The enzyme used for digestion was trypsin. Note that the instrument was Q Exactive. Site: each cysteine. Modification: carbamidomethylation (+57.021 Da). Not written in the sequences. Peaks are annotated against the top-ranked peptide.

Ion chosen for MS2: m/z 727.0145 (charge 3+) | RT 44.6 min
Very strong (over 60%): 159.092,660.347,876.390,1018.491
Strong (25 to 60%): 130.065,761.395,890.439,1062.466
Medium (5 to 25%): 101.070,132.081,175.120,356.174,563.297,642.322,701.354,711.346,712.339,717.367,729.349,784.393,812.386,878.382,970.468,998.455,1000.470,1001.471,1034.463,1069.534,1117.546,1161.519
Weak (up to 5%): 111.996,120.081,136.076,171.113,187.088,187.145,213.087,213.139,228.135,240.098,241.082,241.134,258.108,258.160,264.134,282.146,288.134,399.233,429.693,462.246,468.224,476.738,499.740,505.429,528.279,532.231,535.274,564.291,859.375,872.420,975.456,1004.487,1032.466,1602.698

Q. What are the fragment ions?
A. 175.120 -> y1, 462.246 -> y3, 563.297 -> y4, 282.146 -> y4(2+), 660.347 -> y5, 761.395 -> y6, 890.439 -> y7, 1018.491 -> y8, 1117.546 -> y9, 399.233 -> b3, 528.279 -> b4, 642.322 -> b5, 729.349 -> b6, 876.390 -> b7, 1062.466 -> b8, 1161.519 -> b9, 872.420 -> y7-H2O, 1000.470 -> y8-H2O, 1001.471 -> y8-NH3, 711.346 -> b6-H2O, 712.339 -> b6-NH3, 356.174 -> b6-H2O(2+), 812.386 -> b7-CH4SO, 859.375 -> b7-NH3, 429.693 -> b7-H2O(2+), 701.354 -> a6, 228.135 -> internal VQ, 240.098 -> internal QE-H2O, 258.108 -> internal QE, 288.134 -> internal TW, 101.070 -> Q immonium, 159.092 -> W immonium

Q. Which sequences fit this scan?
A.
1. RLEENSM(ox)WVQETPTTWR (0.99)

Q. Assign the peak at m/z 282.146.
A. At m/z 282.146 the ion is y4(2+), which denotes the last 4 residues (TTWR), charge 2+.

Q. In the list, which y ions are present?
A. y1, y3, y4, y5, y6, y7, y8 and y9.

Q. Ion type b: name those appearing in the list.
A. b3, b4, b5, b6, b7, b8 and b9.

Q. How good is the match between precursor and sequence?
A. Taking 727.0127 as the calculated m/z, the error equals +2.4 ppm.